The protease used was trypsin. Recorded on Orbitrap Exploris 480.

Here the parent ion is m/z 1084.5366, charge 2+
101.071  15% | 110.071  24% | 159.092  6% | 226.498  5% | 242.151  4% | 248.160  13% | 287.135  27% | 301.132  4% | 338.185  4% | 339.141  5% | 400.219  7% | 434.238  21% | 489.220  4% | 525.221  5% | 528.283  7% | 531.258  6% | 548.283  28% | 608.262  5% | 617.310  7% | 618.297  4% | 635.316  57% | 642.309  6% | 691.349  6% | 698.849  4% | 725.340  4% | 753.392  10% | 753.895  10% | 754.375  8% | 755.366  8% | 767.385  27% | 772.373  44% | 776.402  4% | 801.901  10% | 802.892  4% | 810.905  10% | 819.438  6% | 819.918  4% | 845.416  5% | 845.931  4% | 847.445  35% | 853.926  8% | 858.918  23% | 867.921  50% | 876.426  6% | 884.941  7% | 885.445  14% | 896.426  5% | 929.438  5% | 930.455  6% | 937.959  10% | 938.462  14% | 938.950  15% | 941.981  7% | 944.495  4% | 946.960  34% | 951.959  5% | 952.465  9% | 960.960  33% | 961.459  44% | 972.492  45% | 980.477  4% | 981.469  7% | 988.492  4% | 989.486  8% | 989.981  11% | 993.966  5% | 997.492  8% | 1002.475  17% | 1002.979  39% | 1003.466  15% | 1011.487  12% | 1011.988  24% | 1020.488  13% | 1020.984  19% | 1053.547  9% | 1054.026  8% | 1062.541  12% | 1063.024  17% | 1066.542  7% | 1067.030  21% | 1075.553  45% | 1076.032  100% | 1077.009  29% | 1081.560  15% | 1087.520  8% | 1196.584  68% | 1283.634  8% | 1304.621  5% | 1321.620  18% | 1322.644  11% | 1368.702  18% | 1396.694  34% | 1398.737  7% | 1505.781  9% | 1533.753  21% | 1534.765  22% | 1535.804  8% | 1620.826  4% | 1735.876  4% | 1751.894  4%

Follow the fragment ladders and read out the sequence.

Precursor neutral mass is 2167.059 Da (m/z 1084.5366, charge state 2+).

y series from the C-terminal end, starting value H2O + H+ (19.018):
y2 248.160: +229.142 = maybe K + T; order not shown
y3 434.238: +186.078 = W
y4 548.283: +114.045 = N
y5 635.316: +87.033 = S
y6 772.373: +137.057 = H
y7 885.445: +113.072 = L/I
y8 972.492: +87.047 = S
y9 1087.520: +115.028 = D
y11 1321.620: +234.100 = maybe A + Y, or F + S, or H + P; order not shown
Going from the last y ion to the whole peptide (MH+): 846.45 = a gap, not read here

b ions, from the N-terminus, starting at a proton (1.007):
b? 287.135: +286.128 = a gap, not read here
b? 400.219: +113.084 = L/I
b? 528.283: +128.064 = Q
b? 691.349: +163.066 = Y
b? 847.445: +156.096 = R
b? 944.495: +97.050 = P
b? 1081.560: +137.065 = H
b? 1196.584: +115.024 = D
b? 1283.634: +87.050 = S

Sequence with mass gaps: [286.128 Da]LQYRPHDSLHSNW[229.142 Da]. Leu and Ile weigh the same, so both are written L.

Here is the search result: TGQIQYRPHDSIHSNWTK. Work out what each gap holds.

The gap of 286.128 is TGQ, calculated 286.128.
The gap of 229.142 is TK, calculated 229.143.
Whole peptide: calculated 2167.056 Da, measured 2167.059.

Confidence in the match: confident
Matched peaks: precursor-NH3^2 1076.032, b10 1196.584, y5 635.316, b15^2 867.921, y8 972.492, y6 772.373, b16^2+i 961.459, b17-NH3^2 1002.979, b7 847.445, b12 1396.694, b16^2 960.960, y4 548.283, b13^2 767.385, b3 287.135, imm(H) 110.071, b17^2+i 1011.988, b15-H2O^2 858.918, b13+i 1534.765, y3 434.238, b13 1533.753, y11 1321.620, a12 1368.702, b17-H2O^2 1002.475, b9 1081.560, imm(Q) 101.071, y7 885.445, y2 248.160, b17^2 1011.487, b14^2 810.905, b14-H2O^2 801.901, b16-H2O^2+i 952.465, y9 1087.520, y6-H2O 754.375, b11 1283.634, y14^2 884.941, b5 528.283, y5-H2O 617.310, b4 400.219, y14-NH3^2 876.426, y4-NH3 531.258, b6 691.349, b11^2 642.309, imm(W) 159.092, int HSNW 525.221, int HSN 339.141, y11-NH3 1304.621, b16-H2O^2 951.959, b8 944.495, int NW 301.132, b12^2 698.849, int QI 242.151, y5-NH3 618.297, int SIH 338.185